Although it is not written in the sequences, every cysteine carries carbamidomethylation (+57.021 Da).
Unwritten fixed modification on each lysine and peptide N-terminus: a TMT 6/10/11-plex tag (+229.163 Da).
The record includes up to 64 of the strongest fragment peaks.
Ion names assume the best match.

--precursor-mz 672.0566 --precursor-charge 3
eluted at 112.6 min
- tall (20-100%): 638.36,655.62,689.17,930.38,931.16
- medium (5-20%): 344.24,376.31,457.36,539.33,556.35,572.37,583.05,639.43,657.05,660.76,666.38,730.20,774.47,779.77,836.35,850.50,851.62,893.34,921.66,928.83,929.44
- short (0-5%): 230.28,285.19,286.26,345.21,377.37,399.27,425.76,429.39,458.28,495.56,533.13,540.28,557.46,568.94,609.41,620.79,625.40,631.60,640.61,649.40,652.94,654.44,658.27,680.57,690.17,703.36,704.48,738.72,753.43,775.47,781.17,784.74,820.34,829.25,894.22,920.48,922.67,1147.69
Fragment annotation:
| m/z | ion |
|---|---|
| 344.24 | b1 |
| 376.31 | y1 |
| 377.37 | y1 M+1 |
| 457.36 | b2 |
| 458.28 | b2 M+1 |
| 556.35 | b3 |
| 557.46 | b3 M+1 |
| 583.05 | b8^2+ |
| 638.36 | y3 |
| 639.43 | y3 M+1 |
| 689.17 | b10^2+ |
| 703.36 | b4 |
| 704.48 | b4 M+1 |
| 738.72 | b11^2+ |
| 774.47 | b5 |
| 775.47 | b5 M+1 |
| 779.77 | y11^2+ |
| 836.35 | y12^2+ |
| 850.50 | y5 |
| 851.62 | y5 M+1 |
| 921.66 | b6 |
| 922.67 | b6 M+1 |
Candidate peptides: {"NIVFAFSRPDVYK": "confident, 99%"}
Modified residues: only the fixed ones
Chemical formula: C90[13C]8H150N20[15N]2O23
Calculated mass: 2013.1453 Da
Precursor error: +1.3 ppm
Matched intensity: 41%
Bonds covered: 10 of 12
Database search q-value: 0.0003
Protein match: Nascent polypeptide-associated complex subunit alpha (PAPYR_5623, A0ABQ8UHE0)
Taxon: Paratrimastix pyriformis

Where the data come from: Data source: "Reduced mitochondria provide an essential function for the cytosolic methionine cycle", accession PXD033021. Material from Paratrimastix pyriformis was analysed. Recorded for this sample: material: cells; tmt channels: differential centrifugation subcellular fractions (LOPIT). The protein sample was treated with trypsin for digestion. Setup: Orbitrap Fusion, CID. MS2 resolution: low (0.5 m/z tolerance).